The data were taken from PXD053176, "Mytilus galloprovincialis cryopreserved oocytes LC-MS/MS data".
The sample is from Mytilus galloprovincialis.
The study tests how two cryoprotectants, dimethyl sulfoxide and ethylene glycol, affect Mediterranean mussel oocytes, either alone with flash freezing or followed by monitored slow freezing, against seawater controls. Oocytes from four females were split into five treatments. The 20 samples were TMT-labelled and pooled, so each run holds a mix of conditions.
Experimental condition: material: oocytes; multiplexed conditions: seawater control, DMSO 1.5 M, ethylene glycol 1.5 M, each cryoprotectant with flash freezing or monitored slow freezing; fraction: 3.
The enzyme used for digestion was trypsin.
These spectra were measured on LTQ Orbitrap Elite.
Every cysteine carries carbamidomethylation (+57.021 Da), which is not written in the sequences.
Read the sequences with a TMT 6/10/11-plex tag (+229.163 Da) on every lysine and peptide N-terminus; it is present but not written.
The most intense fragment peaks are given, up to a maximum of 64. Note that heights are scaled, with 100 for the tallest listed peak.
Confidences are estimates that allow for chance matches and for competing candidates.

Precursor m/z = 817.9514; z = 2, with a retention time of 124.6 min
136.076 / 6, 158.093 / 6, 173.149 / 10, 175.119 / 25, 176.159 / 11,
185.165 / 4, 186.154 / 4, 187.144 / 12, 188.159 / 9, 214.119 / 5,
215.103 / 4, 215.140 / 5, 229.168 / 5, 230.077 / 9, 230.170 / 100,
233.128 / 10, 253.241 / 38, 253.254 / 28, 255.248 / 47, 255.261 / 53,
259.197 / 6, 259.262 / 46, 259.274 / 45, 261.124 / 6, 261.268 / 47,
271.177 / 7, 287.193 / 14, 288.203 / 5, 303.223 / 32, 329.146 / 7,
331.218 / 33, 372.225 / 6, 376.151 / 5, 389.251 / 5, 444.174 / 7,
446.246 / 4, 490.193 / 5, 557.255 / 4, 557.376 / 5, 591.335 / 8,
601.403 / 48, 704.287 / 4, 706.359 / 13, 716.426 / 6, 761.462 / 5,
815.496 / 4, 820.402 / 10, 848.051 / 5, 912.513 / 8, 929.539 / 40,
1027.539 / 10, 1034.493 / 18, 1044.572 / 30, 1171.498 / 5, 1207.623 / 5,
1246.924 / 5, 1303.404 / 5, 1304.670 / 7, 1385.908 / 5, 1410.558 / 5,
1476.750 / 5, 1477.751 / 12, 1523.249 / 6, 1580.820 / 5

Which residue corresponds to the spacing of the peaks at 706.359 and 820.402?
That is a gap of 114.043, so it matches asparagine (N) (residue mass 114.043).

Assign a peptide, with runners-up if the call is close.
TPYN(deam)NVDLVTIR
Confidence: near certain

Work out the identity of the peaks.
{"tag ion": 230.170, "y5+": 601.403, "y8+": 929.539, "b1+": 331.218, "a1+": 303.223, "y9+": 1044.572, "y1+": 175.119, "b7+": 1034.493, "b4+": 706.359, "b5+": 820.402, "y9-NH3+": 1027.539, "b3+": 591.335, "y8-NH3+": 912.513, "y11+": 1304.670, "internal N(deam)NV": 329.146, "internal N(deam)NVD": 444.174, "y2-NH3+": 271.177, "imm(Y)": 136.076, "y6+": 716.426, "y3-NH3+": 372.225, "y1-NH3+": 158.093, "y10+": 1207.623, "internal PYN(deam)N": 490.193, "internal PYN(deam)": 376.151, "y2+": 288.203, "y3+": 389.251, "y7+": 815.496, "internal PYN(deam)NVD": 704.287}

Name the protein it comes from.
Isocitrate dehydrogenase [NAD] subunit, mitochondrial (MGAL_10B075138, A0A8B6CIE6), residues 136 to 147.

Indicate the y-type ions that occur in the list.
y1, y2, y3, y5, y6, y7, y8, y9, y10 and y11.